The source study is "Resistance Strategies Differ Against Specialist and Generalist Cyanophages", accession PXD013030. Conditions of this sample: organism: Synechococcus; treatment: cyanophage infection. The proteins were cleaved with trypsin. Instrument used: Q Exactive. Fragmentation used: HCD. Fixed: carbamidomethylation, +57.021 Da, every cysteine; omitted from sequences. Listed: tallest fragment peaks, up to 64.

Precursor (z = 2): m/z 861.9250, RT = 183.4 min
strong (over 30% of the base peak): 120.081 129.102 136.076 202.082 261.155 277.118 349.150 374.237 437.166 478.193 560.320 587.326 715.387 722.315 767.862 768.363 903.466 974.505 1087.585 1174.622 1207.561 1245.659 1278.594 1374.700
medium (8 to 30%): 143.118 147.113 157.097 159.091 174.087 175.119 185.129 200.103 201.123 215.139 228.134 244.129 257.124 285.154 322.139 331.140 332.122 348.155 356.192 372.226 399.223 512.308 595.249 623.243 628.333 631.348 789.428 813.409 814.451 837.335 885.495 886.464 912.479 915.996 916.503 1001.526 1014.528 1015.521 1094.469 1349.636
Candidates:
1. TGYDWVDKELAAQGVA (confidence 0.90)
Modified residues: none
Calculated mass: 1721.8261 Da
Bonds covered: 10 of 15
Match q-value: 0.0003
Precursor neutral mass: 1721.835 Da
Order not fixed by the main ion series: T1-Y3, K8-E9, Q13-G14, V15-A16
Annotated peaks: 136.076: Imm-Y | 159.091: Imm-W | 228.134: y3-H2O | 322.139: b3 | 356.192: y4-H2O | 437.166: b4 | 595.249: a5 | 623.243: b5 | 722.315: b6 | 767.862: b14^2+ | 768.363: b14^2+ iso1 | 837.335: b7 | 1001.526: y10 | 1094.469: b9 | 1207.561: b10 | 1278.594: b11 | 1349.636: b12